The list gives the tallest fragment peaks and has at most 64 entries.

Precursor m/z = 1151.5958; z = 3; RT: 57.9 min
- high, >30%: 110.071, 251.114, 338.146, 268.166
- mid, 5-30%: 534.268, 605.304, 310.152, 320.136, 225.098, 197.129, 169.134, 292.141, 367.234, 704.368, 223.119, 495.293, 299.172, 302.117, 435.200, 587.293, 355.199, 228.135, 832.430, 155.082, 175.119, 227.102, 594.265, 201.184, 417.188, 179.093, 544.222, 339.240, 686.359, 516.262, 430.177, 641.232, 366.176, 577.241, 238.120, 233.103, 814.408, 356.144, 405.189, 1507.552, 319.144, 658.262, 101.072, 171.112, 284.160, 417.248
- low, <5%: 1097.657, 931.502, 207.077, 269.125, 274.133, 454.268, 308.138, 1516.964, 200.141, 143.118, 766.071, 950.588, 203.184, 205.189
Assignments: {"175.119": "y1", "417.248": "y3", "950.588": "y5", "1097.657": "y6", "251.114": "b2", "338.146": "b3", "435.200": "b4", "534.268": "b5", "605.304": "b6", "704.368": "b7", "832.430": "b8", "931.502": "b9", "233.103": "b2-H2O", "320.136": "b3-H2O", "417.188": "b4-H2O", "516.262": "b5-H2O", "587.293": "b6-H2O", "686.359": "b7-H2O", "223.119": "a2", "310.152": "a3", "143.118": "int. VA-CO", "155.082": "int. PG", "169.134": "int. PV-CO", "171.112": "int. VA", "197.129": "int. PV", "200.141": "int. VQ-CO", "225.098": "int. HS", "227.102": "int. PE", "228.135": "int. VQ", "268.166": "int. PVA", "284.160": "int. SPV", "299.172": "int. AVQ", "302.117": "int. PGM(ox)", "355.199": "int. SPVA", "356.144": "int. PEE", "367.234": "int. PVAV", "430.177": "int. PGM(ox)Q", "495.293": "int. PVAVQ", "544.222": "int. PGM(ox)QN", "658.262": "int. PGM(ox)QNN", "101.072": "immonium Q", "110.071": "immonium H"}
Candidate peptides:
1. (ac)-AHSPVAVQVPGM(ox)QNNIADPEELFTK(itraq8)LER (confidence 90%)
Modifications: acetylation on the N-terminus, oxidation on M12 and an iTRAQ 8-plex tag on K25; Theoretical neutral mass: 3451.7713 Da; Intensity explained: 84%; Precursor neutral mass: 3451.766 Da; Order not fixed by the main ion series: A1-H2, P10-L22, T24-K25, L26-E27

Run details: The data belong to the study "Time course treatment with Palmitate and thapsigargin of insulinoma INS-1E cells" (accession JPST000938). Derived from Rattus rattus. Sample details: material: INS-1E insulinoma cells; strain: INS-1E. enzyme=trypsin. Measured on LTQ Orbitrap Velos (HCD).